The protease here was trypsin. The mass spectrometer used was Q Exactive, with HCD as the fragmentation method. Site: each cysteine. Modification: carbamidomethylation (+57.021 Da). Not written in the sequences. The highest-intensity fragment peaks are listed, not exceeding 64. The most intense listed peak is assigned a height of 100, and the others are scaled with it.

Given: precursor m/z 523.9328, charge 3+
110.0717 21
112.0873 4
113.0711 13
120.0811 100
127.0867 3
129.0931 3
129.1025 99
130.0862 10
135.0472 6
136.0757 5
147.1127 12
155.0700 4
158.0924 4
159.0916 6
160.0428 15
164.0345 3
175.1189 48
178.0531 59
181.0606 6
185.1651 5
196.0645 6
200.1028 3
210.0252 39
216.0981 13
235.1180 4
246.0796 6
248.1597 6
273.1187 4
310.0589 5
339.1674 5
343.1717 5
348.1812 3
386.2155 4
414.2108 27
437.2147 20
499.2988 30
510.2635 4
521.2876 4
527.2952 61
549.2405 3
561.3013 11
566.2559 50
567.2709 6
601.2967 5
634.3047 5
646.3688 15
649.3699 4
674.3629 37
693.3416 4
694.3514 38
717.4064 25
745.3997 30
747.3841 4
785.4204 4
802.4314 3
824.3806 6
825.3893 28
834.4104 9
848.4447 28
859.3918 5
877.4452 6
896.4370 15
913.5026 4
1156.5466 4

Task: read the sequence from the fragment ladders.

The neutral mass calculated from the precursor m/z 523.9328 and charge 3+ is 1568.777 Da.

y-ion ladder, read starting at the C-terminus, from H2O plus a proton (19.018):
y1 175.1189: +156.1011 = R
y3 437.2147: +262.0958 = a gap consistent with D + F, or M + M
y4 566.2559: +129.0412 = E
y5 694.3514: +128.0955 = K
y6 825.3893: +131.0379 = M
y7 896.4370: +71.0477 = A
Remaining mass between the last y ion and MH+: 673.35 = residues not identified by this step

b series (read from the N-terminus; start 1.007, a proton):
b(n) 343.1717: +342.1644 = a gap consistent with R + W
b(n) 414.2108: +71.0391 = A
b(n) 527.2952: +113.0844 = L/I
b(n) 674.3629: +147.0677 = F
b(n) 745.3997: +71.0368 = A

Reading, N- to C-terminus: [342.1644]ALFAMKE[262.0958]R (unresolved stretches are given as masses). I and L are not distinguished.

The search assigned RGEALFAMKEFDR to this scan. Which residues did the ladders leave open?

- RGE: calculated 342.165, observed 342.1644
- FD: calculated 262.095, observed 262.0958
The peptide's calculated mass is 1568.777 Da.

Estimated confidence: near certain, 99%
Peak annotations:
175.1189: y(1)
437.2147: y(3)
566.2559: y(4)
694.3514: y(5)
825.3893: y(6)
896.4370: y(7)
343.1717: b(3)
414.2108: b(4)
527.2952: b(5)
674.3629: b(6)
745.3997: b(7)
158.0924: y(1)-NH3
273.1187: y(2)-NH3
339.1674: y(5)-NH3^2+
510.2635: b(5)-NH3
386.2155: a(4)
499.2988: a(5)
646.3688: a(6)
717.4064: a(7)
112.0873: Imm-R-NH3
120.0811: Imm-F